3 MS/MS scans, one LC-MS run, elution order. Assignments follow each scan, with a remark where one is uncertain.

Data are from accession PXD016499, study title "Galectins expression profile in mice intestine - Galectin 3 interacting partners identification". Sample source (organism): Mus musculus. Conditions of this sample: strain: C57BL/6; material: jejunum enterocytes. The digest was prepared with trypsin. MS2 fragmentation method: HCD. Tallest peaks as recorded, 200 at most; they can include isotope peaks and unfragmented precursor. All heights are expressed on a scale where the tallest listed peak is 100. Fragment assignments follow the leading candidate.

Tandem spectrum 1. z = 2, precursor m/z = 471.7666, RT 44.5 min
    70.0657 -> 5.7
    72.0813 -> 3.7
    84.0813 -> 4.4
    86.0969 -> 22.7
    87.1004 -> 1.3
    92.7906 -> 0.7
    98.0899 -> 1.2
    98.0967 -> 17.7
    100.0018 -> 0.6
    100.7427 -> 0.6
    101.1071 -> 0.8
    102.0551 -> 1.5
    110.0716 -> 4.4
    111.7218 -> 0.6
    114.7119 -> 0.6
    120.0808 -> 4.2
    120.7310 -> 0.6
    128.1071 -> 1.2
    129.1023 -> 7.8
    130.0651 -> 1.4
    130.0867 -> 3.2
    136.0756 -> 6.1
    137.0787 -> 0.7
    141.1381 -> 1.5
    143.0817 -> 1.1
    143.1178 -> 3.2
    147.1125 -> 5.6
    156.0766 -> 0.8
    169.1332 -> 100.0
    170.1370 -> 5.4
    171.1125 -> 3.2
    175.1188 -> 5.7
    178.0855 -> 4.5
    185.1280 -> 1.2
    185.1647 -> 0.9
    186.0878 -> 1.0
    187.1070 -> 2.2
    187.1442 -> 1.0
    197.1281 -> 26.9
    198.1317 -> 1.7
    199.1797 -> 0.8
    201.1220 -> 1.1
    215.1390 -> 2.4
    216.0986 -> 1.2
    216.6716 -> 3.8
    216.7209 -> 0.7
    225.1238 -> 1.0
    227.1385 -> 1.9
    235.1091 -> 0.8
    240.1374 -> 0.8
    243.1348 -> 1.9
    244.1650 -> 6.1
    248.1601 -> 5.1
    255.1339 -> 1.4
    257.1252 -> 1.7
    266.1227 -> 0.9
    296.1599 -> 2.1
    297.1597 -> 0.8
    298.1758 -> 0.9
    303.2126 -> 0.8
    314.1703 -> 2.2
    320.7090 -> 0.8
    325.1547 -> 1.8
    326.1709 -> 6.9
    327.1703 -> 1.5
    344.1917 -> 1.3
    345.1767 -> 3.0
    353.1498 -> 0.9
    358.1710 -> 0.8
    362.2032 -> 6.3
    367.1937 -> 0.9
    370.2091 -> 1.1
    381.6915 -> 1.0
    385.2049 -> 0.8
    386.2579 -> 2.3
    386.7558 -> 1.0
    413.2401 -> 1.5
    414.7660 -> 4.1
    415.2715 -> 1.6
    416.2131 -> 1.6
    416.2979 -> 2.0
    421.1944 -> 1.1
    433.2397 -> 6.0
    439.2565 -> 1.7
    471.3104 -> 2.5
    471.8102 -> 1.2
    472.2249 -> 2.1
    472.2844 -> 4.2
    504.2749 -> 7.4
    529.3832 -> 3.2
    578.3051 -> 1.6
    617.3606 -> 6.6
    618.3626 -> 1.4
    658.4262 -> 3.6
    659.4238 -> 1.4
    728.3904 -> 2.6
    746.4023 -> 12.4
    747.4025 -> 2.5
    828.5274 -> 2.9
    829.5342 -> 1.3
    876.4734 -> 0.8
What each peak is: 169.1332 is a(2); 197.1281 is b(2); 86.0969 is immonium L/I; 746.4023 is y(7); 129.1023 is y(1)-H2O; 504.2749 is y(5); 326.1709 is b(3); 617.3606 is y(6); 362.2032 is y(3); 433.2397 is y(4); 70.0657 is a(1); 147.1125 is y(1); 170.1370 is a(2) isotope; 248.1601 is y(2); 84.0813 is immonium K-NH3; 72.0813 is immonium V; 130.0867 is y(1)-NH3; 345.1767 is y(3)-NH3; 728.3904 is y(7)-H2O; 747.4025 is y(7) isotope; 215.1390 is int. EL-CO; 314.1703 is int. ELA; 296.1599 is int. ELA-H2O; 243.1348 is int. EL; 257.1252 is int. AAN; 198.1317 is b(2) isotope; 439.2565 is b(4); 416.2131 is y(4)-NH3; 413.2401 is int. VELA; 102.0551 is immonium E; 618.3626 is y(6) isotope; 87.1004 is immonium L/I isotope; 344.1917 is y(3)-H2O; 216.0986 is int. NT; 185.1280 is int. LA; 143.0817 is int. AA; 370.2091 is int. LAAN; 225.1238 is int. EL-H2O; 186.0878 is int. AN; 298.1758 is a(3); 385.2049 is int. ELAA; 101.1071 is immonium K; 358.1710 is int. AANT
Best match: [+26.0157]-AVELAANTK (confidence 85%)
Source protein: Transketolase (Tkt, P40142)
Order taken from the database: A1-V2

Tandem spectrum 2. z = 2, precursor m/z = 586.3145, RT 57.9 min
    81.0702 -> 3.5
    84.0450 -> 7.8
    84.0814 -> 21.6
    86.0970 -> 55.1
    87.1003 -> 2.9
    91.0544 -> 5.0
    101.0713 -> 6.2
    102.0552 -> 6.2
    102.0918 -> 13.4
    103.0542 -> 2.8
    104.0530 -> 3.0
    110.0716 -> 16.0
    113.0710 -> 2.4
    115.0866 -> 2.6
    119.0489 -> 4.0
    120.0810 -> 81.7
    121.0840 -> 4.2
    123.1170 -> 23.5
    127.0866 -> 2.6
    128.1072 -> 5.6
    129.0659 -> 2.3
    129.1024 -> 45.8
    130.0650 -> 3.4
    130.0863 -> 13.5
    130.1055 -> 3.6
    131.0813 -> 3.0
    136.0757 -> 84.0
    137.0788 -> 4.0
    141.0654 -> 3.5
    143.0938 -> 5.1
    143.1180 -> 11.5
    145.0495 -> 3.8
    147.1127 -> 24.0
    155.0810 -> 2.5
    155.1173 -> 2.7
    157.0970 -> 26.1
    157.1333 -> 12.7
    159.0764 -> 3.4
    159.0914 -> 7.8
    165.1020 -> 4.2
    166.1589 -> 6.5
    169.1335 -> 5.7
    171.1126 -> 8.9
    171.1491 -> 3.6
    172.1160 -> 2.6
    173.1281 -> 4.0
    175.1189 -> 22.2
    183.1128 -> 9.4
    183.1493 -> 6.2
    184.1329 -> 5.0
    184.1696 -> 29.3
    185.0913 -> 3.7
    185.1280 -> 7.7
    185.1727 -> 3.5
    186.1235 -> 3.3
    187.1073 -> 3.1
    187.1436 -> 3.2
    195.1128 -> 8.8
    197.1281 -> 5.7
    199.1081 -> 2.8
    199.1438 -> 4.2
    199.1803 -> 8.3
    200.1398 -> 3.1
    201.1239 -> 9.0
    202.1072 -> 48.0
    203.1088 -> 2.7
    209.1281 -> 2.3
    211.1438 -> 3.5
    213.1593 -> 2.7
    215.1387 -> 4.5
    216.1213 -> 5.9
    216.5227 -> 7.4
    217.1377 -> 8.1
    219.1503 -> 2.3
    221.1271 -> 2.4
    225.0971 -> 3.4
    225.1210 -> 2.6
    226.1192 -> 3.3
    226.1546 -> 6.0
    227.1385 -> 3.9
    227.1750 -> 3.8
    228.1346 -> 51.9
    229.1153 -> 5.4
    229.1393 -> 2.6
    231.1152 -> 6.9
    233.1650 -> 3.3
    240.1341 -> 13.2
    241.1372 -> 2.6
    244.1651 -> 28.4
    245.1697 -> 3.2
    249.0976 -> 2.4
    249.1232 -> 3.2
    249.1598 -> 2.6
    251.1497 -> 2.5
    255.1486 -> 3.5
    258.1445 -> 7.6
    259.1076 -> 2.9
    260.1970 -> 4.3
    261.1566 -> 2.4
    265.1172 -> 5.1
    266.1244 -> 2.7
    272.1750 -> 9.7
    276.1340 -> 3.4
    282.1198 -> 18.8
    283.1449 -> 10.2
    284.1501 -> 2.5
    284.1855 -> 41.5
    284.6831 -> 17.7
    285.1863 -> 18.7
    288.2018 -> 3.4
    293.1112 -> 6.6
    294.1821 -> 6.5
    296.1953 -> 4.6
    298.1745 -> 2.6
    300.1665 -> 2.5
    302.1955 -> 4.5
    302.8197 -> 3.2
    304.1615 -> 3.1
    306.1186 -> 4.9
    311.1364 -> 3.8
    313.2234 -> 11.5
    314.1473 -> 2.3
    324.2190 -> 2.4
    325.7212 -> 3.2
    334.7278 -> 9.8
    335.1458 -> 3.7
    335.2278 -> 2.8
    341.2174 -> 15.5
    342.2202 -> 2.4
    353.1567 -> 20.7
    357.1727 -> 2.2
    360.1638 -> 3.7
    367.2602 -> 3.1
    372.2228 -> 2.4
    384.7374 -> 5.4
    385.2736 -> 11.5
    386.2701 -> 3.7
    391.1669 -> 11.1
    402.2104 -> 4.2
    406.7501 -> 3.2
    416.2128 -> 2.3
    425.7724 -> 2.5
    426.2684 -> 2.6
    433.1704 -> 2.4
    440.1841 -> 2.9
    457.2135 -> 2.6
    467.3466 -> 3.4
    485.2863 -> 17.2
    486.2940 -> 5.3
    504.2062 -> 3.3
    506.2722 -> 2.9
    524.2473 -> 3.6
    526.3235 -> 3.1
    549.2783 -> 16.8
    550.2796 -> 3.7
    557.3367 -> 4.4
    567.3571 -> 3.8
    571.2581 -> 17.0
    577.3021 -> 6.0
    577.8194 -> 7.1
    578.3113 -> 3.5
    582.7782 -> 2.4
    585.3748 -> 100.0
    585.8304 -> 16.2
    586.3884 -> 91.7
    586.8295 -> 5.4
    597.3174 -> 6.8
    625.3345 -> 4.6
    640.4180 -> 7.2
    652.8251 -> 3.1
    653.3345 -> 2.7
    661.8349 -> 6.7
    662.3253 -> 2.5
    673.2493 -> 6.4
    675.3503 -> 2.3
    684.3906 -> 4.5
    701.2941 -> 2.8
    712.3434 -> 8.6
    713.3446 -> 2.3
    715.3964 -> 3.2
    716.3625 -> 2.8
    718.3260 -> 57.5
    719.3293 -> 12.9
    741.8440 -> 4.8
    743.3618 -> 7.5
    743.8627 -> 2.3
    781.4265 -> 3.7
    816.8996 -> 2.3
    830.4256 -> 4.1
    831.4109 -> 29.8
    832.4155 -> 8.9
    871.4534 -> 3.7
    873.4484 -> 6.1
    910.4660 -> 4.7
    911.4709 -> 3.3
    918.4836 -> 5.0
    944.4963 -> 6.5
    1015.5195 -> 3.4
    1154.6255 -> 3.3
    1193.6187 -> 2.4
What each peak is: 120.0810 is immonium F; 718.3260 is y(5); 86.0970 is immonium L/I; 228.1346 is b(3); 129.1024 is a(2); 831.4109 is y(6); 157.0970 is b(2); 175.1189 is y(1); 571.2581 is y(4); 110.0716 is immonium H; 341.2174 is b(4); 719.3293 is y(5) isotope; 313.2234 is a(4); 832.4155 is y(6) isotope; 84.0450 is immonium E-H2O; 944.4963 is y(7); 102.0552 is immonium E; 121.0840 is immonium F isotope; 130.1055 is a(2) isotope; 200.1398 is a(3); 304.1615 is y(2); 440.1841 is y(3)-NH3; 87.1003 is immonium L/I isotope; 701.2941 is y(5)-NH3; 229.1393 is b(3) isotope; 457.2135 is y(3); 342.2202 is b(4) isotope; 416.2128 is y(6)²⁺
Best match: GVALIFNH[+15.9949]ER (confidence 70%)

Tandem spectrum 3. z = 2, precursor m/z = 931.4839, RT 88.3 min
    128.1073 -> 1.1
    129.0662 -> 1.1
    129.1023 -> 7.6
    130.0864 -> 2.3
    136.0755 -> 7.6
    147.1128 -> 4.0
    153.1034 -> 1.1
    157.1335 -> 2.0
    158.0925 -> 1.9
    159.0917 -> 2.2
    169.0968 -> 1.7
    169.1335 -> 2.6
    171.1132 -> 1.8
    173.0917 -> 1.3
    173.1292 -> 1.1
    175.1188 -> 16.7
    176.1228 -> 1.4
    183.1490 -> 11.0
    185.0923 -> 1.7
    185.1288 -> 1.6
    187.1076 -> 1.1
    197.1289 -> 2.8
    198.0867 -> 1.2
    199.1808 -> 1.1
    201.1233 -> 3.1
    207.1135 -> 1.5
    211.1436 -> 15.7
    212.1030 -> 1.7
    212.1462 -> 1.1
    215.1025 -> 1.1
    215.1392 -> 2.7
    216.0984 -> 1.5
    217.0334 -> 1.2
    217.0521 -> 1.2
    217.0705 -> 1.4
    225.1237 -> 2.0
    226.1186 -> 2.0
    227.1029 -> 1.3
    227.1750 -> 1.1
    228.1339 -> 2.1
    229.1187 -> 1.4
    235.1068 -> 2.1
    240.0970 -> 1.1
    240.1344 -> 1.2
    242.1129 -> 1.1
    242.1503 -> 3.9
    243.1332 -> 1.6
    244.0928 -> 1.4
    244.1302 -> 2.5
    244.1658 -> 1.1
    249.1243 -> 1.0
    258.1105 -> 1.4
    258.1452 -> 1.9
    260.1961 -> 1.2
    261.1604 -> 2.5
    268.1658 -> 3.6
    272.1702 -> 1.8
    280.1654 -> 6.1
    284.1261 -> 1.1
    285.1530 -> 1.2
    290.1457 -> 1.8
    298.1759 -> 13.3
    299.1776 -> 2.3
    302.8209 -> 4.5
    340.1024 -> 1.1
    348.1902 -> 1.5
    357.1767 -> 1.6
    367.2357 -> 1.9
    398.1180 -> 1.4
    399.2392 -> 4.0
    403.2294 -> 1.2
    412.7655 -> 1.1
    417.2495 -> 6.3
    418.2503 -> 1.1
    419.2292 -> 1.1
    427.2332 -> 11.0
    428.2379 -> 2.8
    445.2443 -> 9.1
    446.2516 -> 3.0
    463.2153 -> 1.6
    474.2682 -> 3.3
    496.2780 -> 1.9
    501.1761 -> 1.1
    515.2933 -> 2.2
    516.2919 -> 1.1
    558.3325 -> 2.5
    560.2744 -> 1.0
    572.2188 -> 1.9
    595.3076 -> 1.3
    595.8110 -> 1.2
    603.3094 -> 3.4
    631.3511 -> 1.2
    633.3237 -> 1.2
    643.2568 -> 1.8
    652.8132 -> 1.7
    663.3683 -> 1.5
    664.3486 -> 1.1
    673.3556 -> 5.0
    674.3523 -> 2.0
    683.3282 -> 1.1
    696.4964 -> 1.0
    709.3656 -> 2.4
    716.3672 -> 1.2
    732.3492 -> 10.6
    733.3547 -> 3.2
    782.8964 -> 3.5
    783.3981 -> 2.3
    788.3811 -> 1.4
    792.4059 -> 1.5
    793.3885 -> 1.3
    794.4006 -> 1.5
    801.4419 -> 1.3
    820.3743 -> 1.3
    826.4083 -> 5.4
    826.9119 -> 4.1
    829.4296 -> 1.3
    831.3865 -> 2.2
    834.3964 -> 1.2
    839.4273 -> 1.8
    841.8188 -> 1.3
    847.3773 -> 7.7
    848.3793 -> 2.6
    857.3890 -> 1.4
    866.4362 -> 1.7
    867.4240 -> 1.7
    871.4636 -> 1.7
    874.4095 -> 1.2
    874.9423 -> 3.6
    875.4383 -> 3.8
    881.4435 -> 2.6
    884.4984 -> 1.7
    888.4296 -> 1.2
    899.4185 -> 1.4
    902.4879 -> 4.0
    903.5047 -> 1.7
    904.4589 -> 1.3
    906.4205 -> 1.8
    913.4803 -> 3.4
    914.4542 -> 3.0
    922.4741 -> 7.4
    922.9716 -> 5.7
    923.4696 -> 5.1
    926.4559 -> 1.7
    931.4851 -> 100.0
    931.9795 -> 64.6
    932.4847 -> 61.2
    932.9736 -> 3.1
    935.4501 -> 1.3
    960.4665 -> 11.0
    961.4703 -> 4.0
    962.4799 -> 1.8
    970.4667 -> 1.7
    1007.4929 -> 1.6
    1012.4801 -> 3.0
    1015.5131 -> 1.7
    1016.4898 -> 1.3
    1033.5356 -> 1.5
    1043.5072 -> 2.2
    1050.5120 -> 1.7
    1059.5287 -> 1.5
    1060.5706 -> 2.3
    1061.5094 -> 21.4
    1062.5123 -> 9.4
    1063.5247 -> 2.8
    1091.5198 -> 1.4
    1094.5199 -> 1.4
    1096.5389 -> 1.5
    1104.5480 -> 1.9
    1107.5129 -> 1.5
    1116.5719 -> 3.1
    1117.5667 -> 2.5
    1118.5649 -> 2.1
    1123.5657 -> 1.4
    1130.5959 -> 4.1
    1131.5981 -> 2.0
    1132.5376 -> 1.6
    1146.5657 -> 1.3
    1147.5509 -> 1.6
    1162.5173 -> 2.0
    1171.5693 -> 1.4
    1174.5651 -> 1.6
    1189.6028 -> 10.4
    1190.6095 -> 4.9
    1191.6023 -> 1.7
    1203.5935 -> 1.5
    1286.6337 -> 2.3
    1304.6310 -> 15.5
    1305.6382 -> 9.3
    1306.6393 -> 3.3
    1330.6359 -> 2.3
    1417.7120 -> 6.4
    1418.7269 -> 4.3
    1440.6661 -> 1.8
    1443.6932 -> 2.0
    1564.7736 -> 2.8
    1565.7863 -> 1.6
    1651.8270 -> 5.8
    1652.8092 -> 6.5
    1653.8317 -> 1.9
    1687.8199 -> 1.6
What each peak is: 931.4851 is parent²⁺; 931.9795 is parent²⁺ isotope; 932.4847 is parent²⁺ 2nd isotope; 1061.5094 is y(9); 175.1188 is y(1); 211.1436 is b(2); 1304.6310 is y(11); 298.1759 is b(3); 427.2332 is b(4)-H2O; 183.1490 is a(2); 960.4665 is y(8); 732.3492 is y(6); 1189.6028 is y(10); 1062.5123 is y(9) isotope; 1305.6382 is y(11) isotope; 445.2443 is b(4); 847.3773 is y(7); 922.4741 is parent-H2O²⁺; 1417.7120 is y(12); 417.2495 is a(4); 280.1654 is b(3)-H2O; 1651.8270 is y(14); 922.9716 is parent-H2O²⁺ isotope; 826.4083 is y(14)²⁺; 923.4696 is parent-H2O²⁺ 2nd isotope; 673.3556 is b(6); 1190.6095 is y(10) isotope; 1418.7269 is y(12) isotope; 1130.5959 is b(10); 826.9119 is y(14)²⁺ isotope; 961.4703 is y(8) isotope; 902.4879 is b(8); 782.8964 is y(13)²⁺; 603.3094 is y(5); 474.2682 is y(4); 1306.6393 is y(11) 2nd isotope; 733.3547 is y(6) isotope; 201.1233 is int. LD-CO; 446.2516 is b(4) isotope; 1564.7736 is y(13); 428.2379 is b(4)-H2O isotope; 1063.5247 is y(9) 2nd isotope; 197.1289 is int. TL-H2O; 215.1392 is int. TL; 848.3793 is y(7) isotope; 558.3325 is b(5); 244.1302 is int. DK; 261.1604 is int. FL; 709.3656 is y(12)²⁺; 299.1776 is b(3) isotope; 783.3981 is y(13)²⁺ isotope; 1286.6337 is y(11)-H2O; 1043.5072 is y(9)-H2O; 235.1068 is int. SF; 1131.5981 is b(10) isotope; 157.1335 is int. AL-CO; 158.0925 is y(1)-NH3; 290.1457 is y(2); 962.4799 is y(8) 2nd isotope; 652.8132 is y(11)²⁺; 884.4984 is b(8)-H2O; 1687.8199 is b(15); 185.1288 is int. AL; 1565.7863 is y(13) isotope; 463.2153 is int. SFLD; 348.1902 is int. SFL; 207.1135 is int. SF-CO; 229.1187 is int. LD; 176.1228 is y(1) isotope; 801.4419 is b(7); 595.3076 is y(10)²⁺; 595.8110 is y(10)²⁺ isotope; 403.2294 is y(3); 418.2503 is a(4) isotope; 419.2292 is int. ASFL; 212.1462 is b(2) isotope
Best match: [+26.0157]-IASFLDKTLDEEALDR (confidence 85%)
Source protein: Sulfotransferase 1B1 (Sult1b1, Q9QWG7)
Order taken from the database: I1-A2